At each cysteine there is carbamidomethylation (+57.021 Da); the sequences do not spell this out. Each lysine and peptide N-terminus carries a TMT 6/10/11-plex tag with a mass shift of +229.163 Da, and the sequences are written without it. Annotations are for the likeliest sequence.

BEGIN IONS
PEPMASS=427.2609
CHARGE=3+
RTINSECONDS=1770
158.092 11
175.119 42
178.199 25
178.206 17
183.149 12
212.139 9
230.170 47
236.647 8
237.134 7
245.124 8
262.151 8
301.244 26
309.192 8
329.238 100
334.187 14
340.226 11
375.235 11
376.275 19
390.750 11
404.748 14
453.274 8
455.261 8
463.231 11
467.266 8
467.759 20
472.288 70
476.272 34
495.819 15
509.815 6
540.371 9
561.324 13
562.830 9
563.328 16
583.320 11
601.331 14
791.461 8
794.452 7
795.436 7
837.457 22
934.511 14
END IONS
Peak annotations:
175.12 y1 +R
262.15 y2 +S
375.24 y3 +L
472.29 y4 +P
236.65 y4^2+
601.33 y5 +E
476.27 y8^2+ +PPR
329.24 b1 +V
340.23 b4^2+ +PPR
404.75 b5^2+ +E
453.27 b6^2+ +P
509.82 b7^2+ +L
158.09 y1-NH3
245.12 y2-NH3
455.26 y4-NH3
583.32 y5-H2O
837.46 y7-NH3
934.51 y8-NH3
467.27 y8-H2O^2+
467.76 y8-NH3^2+
791.46 b5-NH3
301.24 a1
230.17 whole tag
Assignment: VPPREPLSR (prob. 0.99)
Formula: C54[13C]4H99N16[15N]O15; Error: -0.2 ppm; Intensity explained: 71%; Bonds covered: 6 of 8; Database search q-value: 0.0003; Observed mass: 1278.761 Da; Order taken from the database: P2-R4

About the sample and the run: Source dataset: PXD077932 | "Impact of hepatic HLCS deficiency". Sample organism: Mus musculus. The sample: run type: fraction series; material: liver; genotype: Hlcs floxed; time: 24 h fasted; tmt mix: eGFP-injected control and iCre-injected Hlcs liver knockout; fraction: 17. Digestion of the proteins employed trypsin. Note that the data were acquired on Orbitrap Fusion Lumos with HCD fragmentation.